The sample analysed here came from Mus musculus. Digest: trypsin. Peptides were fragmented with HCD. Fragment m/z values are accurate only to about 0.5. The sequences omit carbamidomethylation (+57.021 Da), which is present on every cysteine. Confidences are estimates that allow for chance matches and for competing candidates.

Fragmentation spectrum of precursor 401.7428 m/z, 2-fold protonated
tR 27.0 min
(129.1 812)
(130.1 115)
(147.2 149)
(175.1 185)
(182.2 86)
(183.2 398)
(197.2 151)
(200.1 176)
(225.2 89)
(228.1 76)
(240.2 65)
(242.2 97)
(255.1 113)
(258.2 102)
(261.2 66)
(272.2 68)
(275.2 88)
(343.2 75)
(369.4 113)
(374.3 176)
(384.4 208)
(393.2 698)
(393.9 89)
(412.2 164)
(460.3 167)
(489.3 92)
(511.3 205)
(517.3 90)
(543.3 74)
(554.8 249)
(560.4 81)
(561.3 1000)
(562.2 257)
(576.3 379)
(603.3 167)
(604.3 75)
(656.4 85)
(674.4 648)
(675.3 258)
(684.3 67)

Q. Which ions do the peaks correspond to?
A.
* 175.1 = y1 +R
* 272.2 = y2 +P
* 460.3 = y4 +ST
* 561.3 = y5 +T
* 674.4 = y6 +L
* 242.2 = b2 +KL
* 343.2 = b3 +T
* 255.1 = y2-17
* 543.3 = y5-18
* 656.4 = y6-18
* 225.2 = b2-17
* 412.2 = b4-18
* 393.2 = precursor-18^2+
* 562.2 = y5 isotope
* 675.3 = y6 isotope

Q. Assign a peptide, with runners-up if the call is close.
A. KLTSTPR, 99%